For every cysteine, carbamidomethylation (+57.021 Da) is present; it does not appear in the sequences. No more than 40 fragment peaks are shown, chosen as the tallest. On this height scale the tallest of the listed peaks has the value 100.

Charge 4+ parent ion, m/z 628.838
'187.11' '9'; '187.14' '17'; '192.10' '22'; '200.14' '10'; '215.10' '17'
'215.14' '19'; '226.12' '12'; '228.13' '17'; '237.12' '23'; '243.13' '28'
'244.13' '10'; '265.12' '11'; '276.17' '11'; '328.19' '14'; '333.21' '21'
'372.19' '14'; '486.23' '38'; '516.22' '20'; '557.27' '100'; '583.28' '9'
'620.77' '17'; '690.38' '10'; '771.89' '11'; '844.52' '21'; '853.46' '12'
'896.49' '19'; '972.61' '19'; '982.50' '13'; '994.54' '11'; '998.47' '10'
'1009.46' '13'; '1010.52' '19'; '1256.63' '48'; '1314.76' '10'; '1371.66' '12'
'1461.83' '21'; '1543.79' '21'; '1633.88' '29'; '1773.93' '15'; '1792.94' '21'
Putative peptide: YTNKTLGTGDFENVKDGLLISVK
Confidence: good, 90%
Modified residues: none
Monoisotopic mass: 2511.3221 Da
Bond coverage: 8 of 22
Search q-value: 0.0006
From protein: T9SS sorting signal type C domain-containing protein (SAMN05444388_1341, A0A1M5WDX0)
Location: 372-394
What each peak is:
  215.14 y4-NH3(2+)
  237.12 a2
  265.12 b2
  333.21 y3
  844.52 y8
  896.49 y17(2+)
  972.61 y9
  994.54 y19-H2O(2+)
  1314.76 y12
  1461.83 y13
  1633.88 y15
  1773.93 y17-H2O

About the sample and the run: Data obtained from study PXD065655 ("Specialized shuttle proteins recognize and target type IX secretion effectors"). Species of origin: Flavobacterium johnsoniae. Sample conditions: strain: CJ1827 (streptomycin-resistant derivative of ATCC 17061); material: cell lysate; medium: Casitone Yeast Extract (CYE); extract: anti-GFP co-immunoprecipitation after DSSO cross-linking. Protein cleavage by trypsin. Spectra were acquired on Q Exactive Plus. Where isotope peaks gave a fragment's charge, it was converted to its singly charged m/z.